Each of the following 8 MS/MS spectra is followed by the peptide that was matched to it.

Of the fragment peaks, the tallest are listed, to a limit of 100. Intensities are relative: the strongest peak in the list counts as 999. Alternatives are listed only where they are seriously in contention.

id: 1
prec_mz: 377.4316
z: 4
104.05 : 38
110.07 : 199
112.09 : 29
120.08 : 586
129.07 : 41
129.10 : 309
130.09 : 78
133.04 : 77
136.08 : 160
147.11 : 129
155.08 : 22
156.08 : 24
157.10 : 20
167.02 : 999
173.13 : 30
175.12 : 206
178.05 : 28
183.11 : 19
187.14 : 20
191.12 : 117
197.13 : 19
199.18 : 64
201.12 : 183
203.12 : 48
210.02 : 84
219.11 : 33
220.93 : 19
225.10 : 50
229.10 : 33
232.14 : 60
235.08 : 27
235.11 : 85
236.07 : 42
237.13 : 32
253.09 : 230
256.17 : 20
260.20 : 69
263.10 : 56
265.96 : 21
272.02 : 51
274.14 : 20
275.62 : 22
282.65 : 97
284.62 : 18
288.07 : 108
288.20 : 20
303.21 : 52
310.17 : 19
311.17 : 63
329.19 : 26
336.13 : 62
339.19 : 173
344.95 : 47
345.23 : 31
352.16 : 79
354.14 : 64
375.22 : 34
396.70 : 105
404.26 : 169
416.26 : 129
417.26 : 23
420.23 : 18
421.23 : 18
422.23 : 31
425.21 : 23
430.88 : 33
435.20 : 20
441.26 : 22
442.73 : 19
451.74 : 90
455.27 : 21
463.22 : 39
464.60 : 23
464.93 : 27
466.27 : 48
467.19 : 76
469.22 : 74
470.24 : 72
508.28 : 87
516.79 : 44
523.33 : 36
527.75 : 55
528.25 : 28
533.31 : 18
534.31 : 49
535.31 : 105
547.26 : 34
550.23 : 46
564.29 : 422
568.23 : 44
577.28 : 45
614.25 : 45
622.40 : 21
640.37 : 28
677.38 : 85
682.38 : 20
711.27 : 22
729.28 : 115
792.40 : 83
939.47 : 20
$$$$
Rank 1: TDHVDFDIC(+57.02)TKR - 99%
Modifications: carbamidomethylation on C9
Monoisotopic mass: 1505.6933 Da
Backbone bonds with an ion: 11 of 11
Taxon: Mus musculus
Annotated peaks: {"175.12": "y1", "303.21": "y2", "404.26": "y3", "564.29": "y4", "282.65": "y4^2+", "677.38": "y5", "339.19": "y5^2+", "792.40": "y6", "396.70": "y6^2+", "939.47": "y7", "470.24": "y7^2+", "527.75": "y8^2+", "577.28": "y9^2+", "430.88": "y10^3+", "469.22": "y11^3+", "354.14": "b3", "568.23": "b5", "284.62": "b5^2+", "547.26": "y4-NH3", "274.14": "y4-NH3^2+", "336.13": "b3-H2O", "435.20": "b4-H2O", "550.23": "b5-H2O", "275.62": "b5-H2O^2+", "352.16": "internal DHV", "467.19": "internal DHVD", "110.07": "H immonium", "112.09": "R-NH3 immonium", "120.08": "F immonium", "133.04": "C(cam) immonium", "528.25": "y8^2+ 13C"}

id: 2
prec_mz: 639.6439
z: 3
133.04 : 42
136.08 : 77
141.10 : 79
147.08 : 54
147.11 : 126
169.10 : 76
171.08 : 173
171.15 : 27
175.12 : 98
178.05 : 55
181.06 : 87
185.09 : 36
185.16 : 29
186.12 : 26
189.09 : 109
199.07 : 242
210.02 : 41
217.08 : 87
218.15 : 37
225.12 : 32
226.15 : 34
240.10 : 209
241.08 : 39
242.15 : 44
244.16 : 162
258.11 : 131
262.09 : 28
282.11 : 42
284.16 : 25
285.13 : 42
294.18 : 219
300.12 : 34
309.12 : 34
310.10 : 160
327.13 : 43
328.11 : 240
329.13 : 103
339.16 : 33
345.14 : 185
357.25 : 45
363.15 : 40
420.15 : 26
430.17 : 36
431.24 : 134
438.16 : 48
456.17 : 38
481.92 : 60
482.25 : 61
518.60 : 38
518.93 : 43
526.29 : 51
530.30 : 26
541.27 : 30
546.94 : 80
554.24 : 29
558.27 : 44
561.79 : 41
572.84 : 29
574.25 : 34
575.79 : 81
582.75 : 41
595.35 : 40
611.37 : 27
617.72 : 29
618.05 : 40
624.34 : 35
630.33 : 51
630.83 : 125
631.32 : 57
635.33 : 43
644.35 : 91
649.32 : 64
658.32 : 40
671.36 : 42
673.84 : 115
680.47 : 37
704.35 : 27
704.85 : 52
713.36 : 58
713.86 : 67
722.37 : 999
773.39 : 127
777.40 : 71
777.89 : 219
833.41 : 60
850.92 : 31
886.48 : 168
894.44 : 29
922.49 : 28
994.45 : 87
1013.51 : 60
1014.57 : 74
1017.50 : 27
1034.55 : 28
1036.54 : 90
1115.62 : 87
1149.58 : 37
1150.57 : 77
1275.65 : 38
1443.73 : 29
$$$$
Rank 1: ESEQPAC(+57.02)TKIENVHFK - 99%
Modifications: carbamidomethylation on C7
Monoisotopic mass: 1915.9098 Da
Backbone bonds with an ion: 13 of 15
Taxon: Mus musculus
Annotated peaks: {"147.11": "y1", "294.18": "y2", "431.24": "y3", "644.35": "y5", "773.39": "y6", "886.48": "y7", "1014.57": "y8", "1115.62": "y9", "1275.65": "y10", "673.84": "y11^2+", "1443.73": "y12", "722.37": "y12^2+", "850.92": "y14^2+", "894.44": "y15^2+", "217.08": "b2", "713.36": "y12-H2O^2+", "713.86": "y12-NH3^2+", "777.40": "y13-H2O^2+", "777.89": "y13-NH3^2+", "199.07": "b2-H2O", "328.11": "b3-H2O", "456.17": "b4-H2O", "189.09": "a2", "141.10": "internal PA-CO", "169.10": "internal PA", "240.10": "internal EQ-H2O", "258.11": "internal EQ", "262.09": "internal C(+57.02)T", "285.13": "internal HF", "327.13": "internal SEQ-H2O", "329.13": "internal PAC(+57.02)", "345.14": "internal SEQ", "430.17": "internal PAC(+57.02)T", "558.27": "internal PAC(+57.02)TK", "671.36": "internal PAC(+57.02)TKI", "133.04": "C(cam) immonium"}

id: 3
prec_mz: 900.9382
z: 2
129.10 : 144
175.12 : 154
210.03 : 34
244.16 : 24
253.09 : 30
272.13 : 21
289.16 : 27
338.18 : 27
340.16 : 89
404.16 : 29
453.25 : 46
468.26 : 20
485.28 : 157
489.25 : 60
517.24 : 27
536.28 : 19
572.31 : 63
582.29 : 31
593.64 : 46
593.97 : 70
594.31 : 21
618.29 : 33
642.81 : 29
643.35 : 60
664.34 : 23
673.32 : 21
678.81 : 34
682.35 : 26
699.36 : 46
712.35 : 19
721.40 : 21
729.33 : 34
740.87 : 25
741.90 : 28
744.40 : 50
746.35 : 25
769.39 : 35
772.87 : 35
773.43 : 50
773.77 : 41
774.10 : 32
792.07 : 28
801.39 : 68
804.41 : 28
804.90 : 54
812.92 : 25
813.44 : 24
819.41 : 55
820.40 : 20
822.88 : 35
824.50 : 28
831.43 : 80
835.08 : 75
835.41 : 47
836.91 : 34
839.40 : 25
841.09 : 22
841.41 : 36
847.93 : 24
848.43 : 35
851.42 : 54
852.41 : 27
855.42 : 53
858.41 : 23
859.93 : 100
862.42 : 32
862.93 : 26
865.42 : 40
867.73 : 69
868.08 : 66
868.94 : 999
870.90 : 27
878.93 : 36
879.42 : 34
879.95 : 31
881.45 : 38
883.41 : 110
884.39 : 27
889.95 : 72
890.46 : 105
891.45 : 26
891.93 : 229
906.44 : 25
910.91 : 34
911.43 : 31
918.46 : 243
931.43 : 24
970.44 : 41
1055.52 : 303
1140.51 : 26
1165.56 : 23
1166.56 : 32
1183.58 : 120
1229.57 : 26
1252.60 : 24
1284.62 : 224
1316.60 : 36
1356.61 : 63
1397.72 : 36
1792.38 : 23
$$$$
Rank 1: AGAGM(+15.99)ITQHSSTASPVNR - 99%
Modifications: oxidation on M5
Monoisotopic mass: 1799.8584 Da
Backbone bonds with an ion: 16 of 17
Taxon: Mus musculus
Annotated peaks: {"175.12": "y1", "289.16": "y2", "485.28": "y4", "572.31": "y5", "643.35": "y6", "744.40": "y7", "831.43": "y8", "918.46": "y9", "1055.52": "y10", "1183.58": "y11", "1284.62": "y12", "642.81": "y12^2+", "1397.72": "y13", "699.36": "y13^2+", "772.87": "y14^2+", "801.39": "y15^2+", "836.91": "y16^2+", "865.42": "y17^2+", "404.16": "b5", "517.24": "b6", "618.29": "b7", "746.35": "b8", "883.41": "b9", "970.44": "b10", "1229.57": "b13", "1316.60": "b14", "272.13": "y2-NH3", "468.26": "y4-NH3", "1165.56": "y11-H2O", "1166.56": "y11-NH3", "769.39": "y15-CH4SO^2+", "804.90": "y16-CH4SO^2+", "340.16": "b5-CH4SO", "453.25": "b6-CH4SO", "682.35": "b8-CH4SO", "729.33": "b8-NH3", "819.41": "b9-CH4SO", "906.44": "b10-CH4SO", "1140.51": "b12-H2O", "1252.60": "b14-CH4SO", "489.25": "a6", "855.42": "a9", "868.94": "prec-CH4SO^2+", "891.93": "prec-H2O^2+"}

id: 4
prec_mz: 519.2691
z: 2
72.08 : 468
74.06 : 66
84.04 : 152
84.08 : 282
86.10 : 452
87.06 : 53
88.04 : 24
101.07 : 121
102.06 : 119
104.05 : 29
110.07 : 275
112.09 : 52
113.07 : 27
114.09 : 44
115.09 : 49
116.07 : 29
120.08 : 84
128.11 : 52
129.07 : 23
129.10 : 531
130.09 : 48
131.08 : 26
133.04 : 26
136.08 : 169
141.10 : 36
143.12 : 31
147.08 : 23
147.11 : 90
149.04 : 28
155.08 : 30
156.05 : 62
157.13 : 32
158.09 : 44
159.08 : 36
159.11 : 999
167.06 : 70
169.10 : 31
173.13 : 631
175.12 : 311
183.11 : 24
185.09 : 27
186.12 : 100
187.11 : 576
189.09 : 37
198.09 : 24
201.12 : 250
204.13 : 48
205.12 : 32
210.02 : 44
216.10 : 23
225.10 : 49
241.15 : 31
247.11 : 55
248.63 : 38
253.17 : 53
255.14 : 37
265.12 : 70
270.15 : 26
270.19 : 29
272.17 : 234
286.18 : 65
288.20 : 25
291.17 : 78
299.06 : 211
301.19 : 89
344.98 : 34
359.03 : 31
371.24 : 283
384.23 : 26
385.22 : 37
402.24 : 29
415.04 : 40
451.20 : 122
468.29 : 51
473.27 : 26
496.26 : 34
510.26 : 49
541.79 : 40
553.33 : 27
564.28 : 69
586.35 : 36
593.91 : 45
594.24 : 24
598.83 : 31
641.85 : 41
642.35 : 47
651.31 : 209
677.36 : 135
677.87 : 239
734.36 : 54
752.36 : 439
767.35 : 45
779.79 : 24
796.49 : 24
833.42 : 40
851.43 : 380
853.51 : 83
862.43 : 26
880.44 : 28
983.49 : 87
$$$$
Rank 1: SVVTSLC(+57.02)SGK - 99%
Modifications: carbamidomethylation on C7
Monoisotopic mass: 1036.5223 Da
Backbone bonds with an ion: 8 of 9
Taxon: Mus musculus
Annotated peaks: {"147.11": "y1", "204.13": "y2", "291.17": "y3", "451.20": "y4", "564.28": "y5", "651.31": "y6", "752.36": "y7", "851.43": "y8", "187.11": "b2", "286.18": "b3", "129.10": "y1-H2O", "130.09": "y1-NH3", "186.12": "y2-H2O", "833.42": "y8-H2O", "169.10": "b2-H2O", "159.11": "a2", "72.08": "V immonium", "74.06": "T immonium", "84.08": "K-NH3 immonium", "86.10": "L/I immonium", "133.04": "C(cam) immonium"}

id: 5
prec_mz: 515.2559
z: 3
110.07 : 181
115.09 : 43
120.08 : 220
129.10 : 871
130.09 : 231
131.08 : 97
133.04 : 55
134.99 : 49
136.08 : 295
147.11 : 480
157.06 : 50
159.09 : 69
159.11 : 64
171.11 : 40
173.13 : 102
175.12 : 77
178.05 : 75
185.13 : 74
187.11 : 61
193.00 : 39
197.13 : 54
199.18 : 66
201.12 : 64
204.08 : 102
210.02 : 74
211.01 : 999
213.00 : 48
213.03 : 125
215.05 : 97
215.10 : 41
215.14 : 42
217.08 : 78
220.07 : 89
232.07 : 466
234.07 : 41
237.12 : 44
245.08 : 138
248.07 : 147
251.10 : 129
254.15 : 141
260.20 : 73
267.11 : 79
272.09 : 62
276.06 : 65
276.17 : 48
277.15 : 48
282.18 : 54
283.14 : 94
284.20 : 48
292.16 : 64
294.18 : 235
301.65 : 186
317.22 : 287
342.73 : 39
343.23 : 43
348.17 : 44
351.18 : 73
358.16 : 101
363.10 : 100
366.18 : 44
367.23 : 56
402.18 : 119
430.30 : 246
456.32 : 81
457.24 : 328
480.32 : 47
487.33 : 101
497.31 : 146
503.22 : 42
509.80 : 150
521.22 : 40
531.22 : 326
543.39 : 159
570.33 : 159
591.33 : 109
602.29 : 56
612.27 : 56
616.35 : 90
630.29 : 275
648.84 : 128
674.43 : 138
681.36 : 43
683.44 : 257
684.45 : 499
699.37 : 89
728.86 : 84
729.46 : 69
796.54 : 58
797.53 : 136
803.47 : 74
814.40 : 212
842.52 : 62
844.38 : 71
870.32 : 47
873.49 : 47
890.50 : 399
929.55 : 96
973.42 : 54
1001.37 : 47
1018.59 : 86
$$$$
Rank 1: SC(+57.02)DYKSEMLLGLK - 99%
Modifications: carbamidomethylation on C2
Monoisotopic mass: 1542.7422 Da
Backbone bonds with an ion: 12 of 12
Taxon: Mus musculus
Annotated peaks: {"147.11": "y1", "260.20": "y2", "317.22": "y3", "159.11": "y3^2+", "430.30": "y4", "543.39": "y5", "674.43": "y6", "803.47": "y7", "890.50": "y8", "1018.59": "y9", "509.80": "y9^2+", "591.33": "y10^2+", "648.84": "y11^2+", "728.86": "y12^2+", "248.07": "b2", "363.10": "b3", "870.32": "b7", "1001.37": "b8", "129.10": "y1-H2O", "130.09": "y1-NH3", "220.07": "a2", "284.20": "internal LLG", "133.04": "C(cam) immonium", "136.08": "Y immonium"}

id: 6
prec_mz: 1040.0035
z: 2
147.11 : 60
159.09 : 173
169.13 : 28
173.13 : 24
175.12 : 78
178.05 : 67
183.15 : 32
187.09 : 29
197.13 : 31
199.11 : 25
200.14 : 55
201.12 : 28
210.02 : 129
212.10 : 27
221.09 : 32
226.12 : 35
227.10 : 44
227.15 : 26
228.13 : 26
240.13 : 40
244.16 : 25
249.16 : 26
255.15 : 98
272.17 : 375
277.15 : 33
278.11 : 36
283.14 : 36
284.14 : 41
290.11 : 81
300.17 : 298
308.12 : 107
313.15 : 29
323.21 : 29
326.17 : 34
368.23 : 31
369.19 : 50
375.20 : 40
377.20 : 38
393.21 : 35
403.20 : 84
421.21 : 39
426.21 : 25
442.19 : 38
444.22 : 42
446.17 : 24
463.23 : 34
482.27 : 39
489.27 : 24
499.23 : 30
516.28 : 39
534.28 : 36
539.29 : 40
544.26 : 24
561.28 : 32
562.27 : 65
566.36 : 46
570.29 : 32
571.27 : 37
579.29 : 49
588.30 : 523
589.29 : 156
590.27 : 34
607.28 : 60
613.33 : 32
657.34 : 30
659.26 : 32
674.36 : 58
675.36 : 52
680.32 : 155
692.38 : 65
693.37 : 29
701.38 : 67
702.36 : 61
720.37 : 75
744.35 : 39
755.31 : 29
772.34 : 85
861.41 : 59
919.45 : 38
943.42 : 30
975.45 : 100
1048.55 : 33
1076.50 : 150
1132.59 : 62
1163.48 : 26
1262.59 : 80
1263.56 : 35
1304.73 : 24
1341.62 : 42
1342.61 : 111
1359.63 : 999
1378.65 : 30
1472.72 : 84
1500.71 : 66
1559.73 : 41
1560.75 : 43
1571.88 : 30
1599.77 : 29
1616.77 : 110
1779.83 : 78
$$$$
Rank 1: WLYGSLPWTNC(+57.02)LPNTEK - 99%
Modifications: carbamidomethylation on C11
Monoisotopic mass: 2077.9931 Da
Backbone bonds with an ion: 13 of 16
Taxon: Mus musculus
Annotated peaks: {"147.11": "y1", "377.20": "y3", "588.30": "y5", "701.38": "y6", "861.41": "y7", "975.45": "y8", "1076.50": "y9", "1262.59": "y10", "1359.63": "y11", "680.32": "y11^2+", "1472.72": "y12", "1559.73": "y13", "1616.77": "y14", "1779.83": "y15", "300.17": "b2", "463.23": "b3", "607.28": "b5", "720.37": "b6", "570.29": "y5-H2O", "571.27": "y5-NH3", "1341.62": "y11-H2O", "1342.61": "y11-NH3", "702.36": "b6-H2O", "272.17": "a2", "579.29": "a5", "692.38": "a6", "173.13": "internal SL-CO", "201.12": "internal SL", "212.10": "internal PN", "221.09": "internal YG", "249.16": "internal LY-CO", "277.15": "internal LY", "284.14": "internal PW", "290.11": "internal YGS-H2O", "308.12": "internal YGS", "313.15": "internal PNT", "421.21": "internal LYGS", "442.19": "internal PNTE", "499.23": "internal PWTN", "659.26": "internal PWTNC(+57.02)", "772.34": "internal PWTNC(+57.02)L", "159.09": "W immonium", "693.37": "a6 13C", "1560.75": "y13 13C"}

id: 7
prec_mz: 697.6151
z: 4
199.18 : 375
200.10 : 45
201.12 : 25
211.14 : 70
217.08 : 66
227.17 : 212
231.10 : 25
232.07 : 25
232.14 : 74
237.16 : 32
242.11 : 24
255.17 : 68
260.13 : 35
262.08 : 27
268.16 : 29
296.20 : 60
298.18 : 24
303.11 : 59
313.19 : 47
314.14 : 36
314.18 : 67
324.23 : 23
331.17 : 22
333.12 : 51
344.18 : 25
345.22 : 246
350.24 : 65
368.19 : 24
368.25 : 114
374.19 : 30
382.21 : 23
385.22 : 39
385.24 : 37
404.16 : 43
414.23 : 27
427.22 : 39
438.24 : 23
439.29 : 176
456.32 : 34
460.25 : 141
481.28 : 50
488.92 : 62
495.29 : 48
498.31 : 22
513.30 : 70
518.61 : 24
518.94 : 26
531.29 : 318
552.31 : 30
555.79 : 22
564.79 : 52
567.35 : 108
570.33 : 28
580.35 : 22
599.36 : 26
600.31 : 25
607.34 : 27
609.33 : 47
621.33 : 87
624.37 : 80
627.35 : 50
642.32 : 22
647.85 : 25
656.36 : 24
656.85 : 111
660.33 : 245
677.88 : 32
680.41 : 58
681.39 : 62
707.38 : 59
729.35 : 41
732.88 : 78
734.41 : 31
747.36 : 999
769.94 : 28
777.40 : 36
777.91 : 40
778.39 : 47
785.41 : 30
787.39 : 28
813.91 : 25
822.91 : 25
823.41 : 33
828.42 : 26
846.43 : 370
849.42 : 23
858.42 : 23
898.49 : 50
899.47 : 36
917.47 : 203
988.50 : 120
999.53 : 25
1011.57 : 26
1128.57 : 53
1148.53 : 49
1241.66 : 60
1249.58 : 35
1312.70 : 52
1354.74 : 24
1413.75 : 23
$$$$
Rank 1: ILPISETKEITELATC(+57.02)AAVSEADIGR - 99%
Modifications: carbamidomethylation on C16
Monoisotopic mass: 2786.4372 Da
Backbone bonds with an ion: 16 of 25
Taxon: Mus musculus
Annotated peaks: {"232.14": "y2", "345.22": "y3", "460.25": "y4", "531.29": "y5", "660.33": "y6", "747.36": "y7", "374.19": "y7^2+", "846.43": "y8", "917.47": "y9", "988.50": "y10", "1148.53": "y11", "1249.58": "y12", "227.17": "b2", "324.23": "b3", "1011.57": "b9", "1354.74": "b12", "677.88": "b12^2+", "734.41": "b13^2+", "769.94": "b14^2+", "642.32": "y6-H2O", "729.35": "y7-H2O", "828.42": "y8-H2O", "199.18": "a2", "201.12": "internal IS", "211.14": "internal LP", "217.08": "internal SE", "231.10": "internal ET", "232.07": "internal C(+57.02)A", "262.08": "internal TC(+57.02)", "298.18": "internal PIS", "303.11": "internal C(+57.02)AA", "333.12": "internal ATC(+57.02)", "344.18": "internal EIT", "404.16": "internal ATC(+57.02)A", "427.22": "internal PISE", "656.36": "internal PISETK"}

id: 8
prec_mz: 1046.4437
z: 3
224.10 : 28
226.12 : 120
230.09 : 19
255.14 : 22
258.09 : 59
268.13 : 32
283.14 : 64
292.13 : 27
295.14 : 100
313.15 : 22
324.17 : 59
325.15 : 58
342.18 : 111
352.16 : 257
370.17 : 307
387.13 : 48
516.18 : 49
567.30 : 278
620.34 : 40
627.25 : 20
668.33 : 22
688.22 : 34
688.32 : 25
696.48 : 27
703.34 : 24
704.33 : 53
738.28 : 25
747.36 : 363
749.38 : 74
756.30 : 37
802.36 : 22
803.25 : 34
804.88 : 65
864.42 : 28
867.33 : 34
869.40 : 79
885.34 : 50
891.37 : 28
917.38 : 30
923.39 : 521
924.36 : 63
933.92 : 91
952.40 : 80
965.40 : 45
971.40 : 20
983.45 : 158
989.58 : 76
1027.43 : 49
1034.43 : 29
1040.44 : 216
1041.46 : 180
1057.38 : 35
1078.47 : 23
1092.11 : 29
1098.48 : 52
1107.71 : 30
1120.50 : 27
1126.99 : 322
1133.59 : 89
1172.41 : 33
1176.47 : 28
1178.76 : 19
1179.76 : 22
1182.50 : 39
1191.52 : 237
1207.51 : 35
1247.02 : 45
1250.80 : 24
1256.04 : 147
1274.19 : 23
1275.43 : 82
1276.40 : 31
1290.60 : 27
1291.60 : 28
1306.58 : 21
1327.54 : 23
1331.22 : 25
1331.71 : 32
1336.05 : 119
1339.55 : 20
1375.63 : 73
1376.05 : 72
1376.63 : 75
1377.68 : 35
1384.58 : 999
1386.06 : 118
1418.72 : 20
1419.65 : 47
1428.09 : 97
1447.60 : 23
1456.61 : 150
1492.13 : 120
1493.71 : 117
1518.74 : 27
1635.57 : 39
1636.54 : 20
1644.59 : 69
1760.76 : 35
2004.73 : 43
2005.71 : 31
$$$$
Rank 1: GPAGSPC(+57.02)EEGDDVEEDGTSDLRDEASSVTR - 99%
Modifications: carbamidomethylation on C7
Monoisotopic mass: 3136.3011 Da
Backbone bonds with an ion: 20 of 29
Taxon: Mus musculus
Annotated peaks: {"620.34": "y6", "749.38": "y7", "1133.59": "y10", "567.30": "y10^2+", "668.33": "y12^2+", "1493.71": "y14", "747.36": "y14^2+", "804.88": "y15^2+", "869.40": "y16^2+", "933.92": "y17^2+", "983.45": "y18^2+", "1098.48": "y20^2+", "1126.99": "y21^2+", "1191.52": "y22^2+", "1256.04": "y23^2+", "1336.05": "y24^2+", "1384.58": "y25^2+", "1428.09": "y26^2+", "1456.61": "y27^2+", "971.40": "y27^3+", "1492.13": "y28^2+", "1027.43": "y29^3+", "226.12": "b3", "283.14": "b4", "370.17": "b5", "756.30": "b8", "885.34": "b9", "1057.38": "b11", "1172.41": "b12", "1644.59": "b16", "2004.73": "b20", "1182.50": "y22-H2O^2+", "1247.02": "y23-H2O^2+", "1327.54": "y24-NH3^2+", "1376.05": "y25-NH3^2+", "1447.60": "y27-H2O^2+", "352.16": "b5-H2O", "867.33": "b9-H2O", "924.36": "b10-H2O", "255.14": "a4", "342.18": "a5", "1040.44": "prec-H2O^3+", "230.09": "internal PC(+57.02)-CO", "258.09": "internal PC(+57.02)", "313.15": "internal PAGS", "387.13": "internal PC(+57.02)E", "516.18": "internal PC(+57.02)EE", "688.22": "internal PC(+57.02)EEGD", "2005.71": "b20 13C"}

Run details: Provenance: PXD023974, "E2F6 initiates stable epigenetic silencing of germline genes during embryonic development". Species of origin: Mus musculus. The mass spectrometer was Q Exactive Plus.